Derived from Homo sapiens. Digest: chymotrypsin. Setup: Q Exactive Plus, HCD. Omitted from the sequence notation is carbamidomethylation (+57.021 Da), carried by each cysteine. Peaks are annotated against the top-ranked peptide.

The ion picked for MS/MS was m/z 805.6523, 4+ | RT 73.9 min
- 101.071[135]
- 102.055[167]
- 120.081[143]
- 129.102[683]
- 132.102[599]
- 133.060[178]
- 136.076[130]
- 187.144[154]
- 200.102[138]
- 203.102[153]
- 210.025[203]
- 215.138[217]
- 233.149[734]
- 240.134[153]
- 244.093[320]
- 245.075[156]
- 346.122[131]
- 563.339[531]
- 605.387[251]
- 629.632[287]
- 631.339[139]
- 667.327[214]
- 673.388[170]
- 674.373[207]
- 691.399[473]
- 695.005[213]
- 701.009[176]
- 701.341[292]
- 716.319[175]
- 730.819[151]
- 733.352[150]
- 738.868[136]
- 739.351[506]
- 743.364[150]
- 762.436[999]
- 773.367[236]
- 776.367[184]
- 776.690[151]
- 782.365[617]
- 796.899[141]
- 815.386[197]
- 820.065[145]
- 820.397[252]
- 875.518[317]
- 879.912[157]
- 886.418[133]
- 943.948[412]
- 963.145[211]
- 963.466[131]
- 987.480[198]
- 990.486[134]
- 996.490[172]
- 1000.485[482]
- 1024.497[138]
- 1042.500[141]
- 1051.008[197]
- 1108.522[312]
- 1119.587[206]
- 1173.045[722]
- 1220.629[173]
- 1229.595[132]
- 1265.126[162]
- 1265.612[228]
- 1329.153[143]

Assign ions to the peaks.
y7 (762.436), y2 (233.149), b20++ (1173.045), b20+++ (782.365), y1 (132.102), y5 (563.339), b19+++ (739.351), b17++ (1000.485), y6 (691.399), b16++ (943.948), b2 (244.093), y8 (875.518), b19++ (1108.522), b18+++ 13C (701.341), b16+++ (629.632), b21+++ 13C (820.397), y2-H2O (215.138), b17+++ (667.327), y6-NH3 (674.373), y10 (1119.587), b18++ (1051.008), b7 (815.386), b18+++ (701.009), b6 (716.319), y11 (1220.629), b26+++ (996.490), y6-H2O (673.388), E immonium (102.055), b15++ (879.912), internal-ED (245.075), internal-TT (203.102), b21+++ (820.065), b18-NH3++ (1042.500), internal-AQ (200.102), Q immonium (101.071), b23+++ (886.418), b21++ (1229.595), internal-TDE (346.122)

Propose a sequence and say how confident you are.
#1 DQKSQEVEDKTRANEQLTDELAQKTTTL	firm, 99%

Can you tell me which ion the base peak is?
The ion y7 gives the peak at m/z 762.436; it corresponds to the last 7 residues (AQKTTTL), charge 1+.

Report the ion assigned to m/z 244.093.
The peak at m/z 244.093 is b2: the first 2 residues (DQ), charge 1+.